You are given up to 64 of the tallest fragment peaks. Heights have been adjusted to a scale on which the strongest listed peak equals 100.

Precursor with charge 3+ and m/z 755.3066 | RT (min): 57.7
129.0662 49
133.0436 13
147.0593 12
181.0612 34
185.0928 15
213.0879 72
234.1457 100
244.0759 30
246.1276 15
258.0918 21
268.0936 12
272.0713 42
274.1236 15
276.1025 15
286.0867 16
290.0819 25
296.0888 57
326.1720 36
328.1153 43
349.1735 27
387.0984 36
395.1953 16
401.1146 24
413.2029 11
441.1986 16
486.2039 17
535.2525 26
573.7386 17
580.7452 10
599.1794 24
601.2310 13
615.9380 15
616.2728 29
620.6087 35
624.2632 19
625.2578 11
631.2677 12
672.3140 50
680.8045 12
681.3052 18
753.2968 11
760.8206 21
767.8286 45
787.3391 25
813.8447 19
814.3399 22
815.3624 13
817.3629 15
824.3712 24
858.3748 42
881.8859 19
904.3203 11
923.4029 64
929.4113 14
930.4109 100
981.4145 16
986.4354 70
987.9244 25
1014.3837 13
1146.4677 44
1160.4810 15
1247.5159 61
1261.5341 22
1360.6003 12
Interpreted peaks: 129.0662 = int. GA | 133.0436 = C(cam) immonium | 185.0928 = int. DP-CO | 213.0879 = int. DP | 234.1457 = y2 | 272.0713 = b2-H2O | 290.0819 = b2 | 326.1720 = int. PDL | 328.1153 = int. DPD | 349.1735 = y3 | 387.0984 = b3-H2O | 441.1986 = int. DPDL | 535.2525 = y4 | 573.7386 = y10^2+ | 599.1794 = b5-H2O | 620.6087 = y16^3+ | 624.2632 = y11^2+ | 672.3140 = y5 | 680.8045 = y12^2+ | 681.3052 = y12^2+ isotope | 767.8286 = y13^2+ | 787.3391 = y6 | 815.3624 = y14-H2O^2+ | 824.3712 = y14^2+ | 858.3748 = y7 | 881.8859 = y15^2+ | 904.3203 = b7 | 929.4113 = y8 | 930.4109 = y16^2+ | 986.4354 = y9 | 987.9244 = y17^2+ | 1146.4677 = y10 | 1247.5159 = y11 | 1360.6003 = y12
Top hit: EC[Carbamidomethyl]DPDLC[Propionamide]LTC[Carbamidomethyl]GAADHWDSK
Certainty: 0.90
Other possibilities: -
Modifications: carbamidomethylation on C2, propionamide on C7 and carbamidomethylation on C10 | Calculated monoisotopic mass: 2262.8980 Da | Intensity explained: 66% | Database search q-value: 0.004 | Source protein: Histone-lysine N-methyltransferase EZH2 (EZH2, Q15910) | Location: 579-597 | Stretches of unproven order: E1-C2, S18-K19

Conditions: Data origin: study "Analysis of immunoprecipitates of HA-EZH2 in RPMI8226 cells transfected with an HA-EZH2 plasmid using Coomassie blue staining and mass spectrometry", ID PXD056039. The sample was obtained from Homo sapiens. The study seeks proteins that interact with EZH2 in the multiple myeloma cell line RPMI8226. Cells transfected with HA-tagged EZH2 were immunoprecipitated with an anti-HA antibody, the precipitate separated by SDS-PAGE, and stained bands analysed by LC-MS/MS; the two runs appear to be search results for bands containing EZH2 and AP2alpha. Conditions of this sample: strain: RPMI8226; material: myeloma cell line immunoprecipitate; genotype: transfected with HA-EZH2 plasmid; treatment: anti-HA immunoprecipitation (bait HA-EZH2); extract: anti-HA immunoprecipitate, SDS-PAGE gel band, trypsin digest. The digesting enzyme was trypsin. Fragmentation was carried out by HCD, with LTQ Orbitrap as the instrument.